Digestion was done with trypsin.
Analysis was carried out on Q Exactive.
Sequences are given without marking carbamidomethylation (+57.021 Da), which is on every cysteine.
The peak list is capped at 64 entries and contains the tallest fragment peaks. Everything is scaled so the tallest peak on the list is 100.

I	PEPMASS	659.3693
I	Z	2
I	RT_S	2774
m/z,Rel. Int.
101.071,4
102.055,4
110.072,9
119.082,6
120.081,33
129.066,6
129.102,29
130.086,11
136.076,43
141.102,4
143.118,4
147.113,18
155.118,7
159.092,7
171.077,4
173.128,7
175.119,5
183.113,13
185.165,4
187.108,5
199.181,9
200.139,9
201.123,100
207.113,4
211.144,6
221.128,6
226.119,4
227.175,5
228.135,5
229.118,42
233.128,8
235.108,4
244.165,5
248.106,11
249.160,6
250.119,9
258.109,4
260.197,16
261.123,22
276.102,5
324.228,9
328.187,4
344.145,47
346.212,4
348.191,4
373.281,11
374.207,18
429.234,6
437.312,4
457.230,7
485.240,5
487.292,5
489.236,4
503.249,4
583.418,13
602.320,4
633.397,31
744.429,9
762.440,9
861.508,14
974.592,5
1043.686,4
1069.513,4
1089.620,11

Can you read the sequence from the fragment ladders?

The 2+ precursor ion, m/z 659.3693, has neutral mass 1316.724 Da.

With water plus a proton (19.018) as the starting point, the y ladder from the C-terminus reads:
y1 147.113: +128.095 = K
y2 260.197: +113.084 = L/I
y3 373.281: +113.084 = L/I
y5 633.397: +260.116 = possibly L/I + M(+15.99), or P + Y (order not shown)
y6 762.440: +129.043 = E
y7 861.508: +99.068 = V
y8 974.592: +113.084 = L/I
y9 1089.620: +115.028 = D
Delta (MH+ - last y): 228.11 = possibly D + L/I, or E + V, or M + P (order not shown)

In the b series, reading runs from the N-terminus and begins at a proton (1.007):
b2 229.118: +228.111 = possibly D + L/I, or E + V, or M + P (order not shown)
b3 344.145: +115.027 = D
b4 457.230: +113.085 = L/I

Sequence with mass gaps: [228.111]DLVE[260.116]LLK. L stands for leucine or isoleucine, which have the same mass.

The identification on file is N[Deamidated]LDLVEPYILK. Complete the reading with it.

The gap of 228.111 is N[Deamidated]L, calculated 228.111.
The gap of 260.116 is PY, calculated 260.116.
The whole peptide comes to 1316.723 Da, against 1316.724 measured.

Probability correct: 98%
Explained peaks: imm(E) (102.055), y1-H2O (129.102), y1-NH3 (130.086), imm(Y) (136.076), y1 (147.113), internal IL-CO (199.181), a2 (201.123), internal IL (227.175), b2 (229.118), internal PY-CO (233.128), y2 (260.197), internal PY (261.123), internal DLV (328.187), b3 (344.145), y3 (373.281), internal PYI (374.207), a4 (429.234), b4 (457.230), internal PYIL (487.292), internal VEPY (489.236), internal EPYI (503.249), y5 (633.397), y6-H2O (744.429), y6 (762.440), y7 (861.508), y8 (974.592), y9 (1089.620)